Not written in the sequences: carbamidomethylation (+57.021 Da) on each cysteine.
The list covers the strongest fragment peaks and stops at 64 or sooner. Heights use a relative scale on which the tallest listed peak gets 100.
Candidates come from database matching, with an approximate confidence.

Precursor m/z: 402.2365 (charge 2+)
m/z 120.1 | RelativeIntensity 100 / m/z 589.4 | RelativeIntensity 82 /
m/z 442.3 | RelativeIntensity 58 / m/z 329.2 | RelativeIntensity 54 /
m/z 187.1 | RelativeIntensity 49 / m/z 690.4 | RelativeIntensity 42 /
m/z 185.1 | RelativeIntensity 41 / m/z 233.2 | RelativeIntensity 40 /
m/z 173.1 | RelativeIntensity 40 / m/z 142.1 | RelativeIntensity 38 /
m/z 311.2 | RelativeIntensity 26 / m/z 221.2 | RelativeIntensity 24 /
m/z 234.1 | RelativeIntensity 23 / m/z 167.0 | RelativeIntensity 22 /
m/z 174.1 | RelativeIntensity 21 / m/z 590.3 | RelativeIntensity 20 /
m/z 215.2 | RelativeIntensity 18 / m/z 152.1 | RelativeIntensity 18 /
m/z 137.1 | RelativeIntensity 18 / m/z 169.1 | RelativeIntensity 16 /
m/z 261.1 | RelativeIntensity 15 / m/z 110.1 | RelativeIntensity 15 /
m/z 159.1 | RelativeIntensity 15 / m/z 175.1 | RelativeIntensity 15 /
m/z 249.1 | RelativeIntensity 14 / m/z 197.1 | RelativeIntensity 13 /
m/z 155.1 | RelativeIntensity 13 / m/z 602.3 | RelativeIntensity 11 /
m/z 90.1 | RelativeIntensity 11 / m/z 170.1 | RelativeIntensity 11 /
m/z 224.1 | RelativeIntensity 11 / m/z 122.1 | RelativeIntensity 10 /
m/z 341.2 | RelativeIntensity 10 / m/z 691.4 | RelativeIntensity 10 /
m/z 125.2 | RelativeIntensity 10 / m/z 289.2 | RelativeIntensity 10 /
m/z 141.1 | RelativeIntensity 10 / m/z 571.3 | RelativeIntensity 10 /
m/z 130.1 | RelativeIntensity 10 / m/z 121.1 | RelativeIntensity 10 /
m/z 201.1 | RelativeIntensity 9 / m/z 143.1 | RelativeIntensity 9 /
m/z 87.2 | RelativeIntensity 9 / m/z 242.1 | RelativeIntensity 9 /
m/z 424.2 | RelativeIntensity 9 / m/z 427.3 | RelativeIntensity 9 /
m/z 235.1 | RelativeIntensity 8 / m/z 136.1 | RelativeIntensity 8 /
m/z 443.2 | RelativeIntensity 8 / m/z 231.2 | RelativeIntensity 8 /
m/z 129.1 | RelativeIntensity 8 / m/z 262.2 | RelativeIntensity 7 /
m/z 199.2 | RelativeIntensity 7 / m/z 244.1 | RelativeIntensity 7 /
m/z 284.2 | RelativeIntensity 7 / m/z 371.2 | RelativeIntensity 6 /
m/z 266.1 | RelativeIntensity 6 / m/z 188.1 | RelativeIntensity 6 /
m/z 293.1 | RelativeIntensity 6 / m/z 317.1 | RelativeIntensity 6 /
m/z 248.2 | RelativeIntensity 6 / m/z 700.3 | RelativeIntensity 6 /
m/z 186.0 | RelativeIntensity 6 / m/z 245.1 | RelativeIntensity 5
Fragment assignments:
y1 +R[+10.0083]	185.1
y2 +G	242.1
y3 +S	329.2
y4 +I	442.3
y5 +F	589.4
y6 +T	690.4
b2 +LT	215.2
y2-H2O	224.1
y3-H2O	311.2
y5-H2O	571.3
b2-H2O	197.1
a2	187.1
imm. F	120.1
y4 iso1	443.2
y5 iso1	590.3
y6 iso1	691.4
Peptide: LTFISGR[+10.0083], probability 99%
Modified residues: a heavy SILAC label on R7 | Molecular formula: C30[13C]6H60N6[15N]4O10 | Precursor error: +1.0 ppm | Taxon: Homo sapiens | Order not shown by the fragments: none

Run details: organism=Homo sapiens. Instrument = Orbitrap Fusion. Fragment m/z values are accurate only to about 0.5.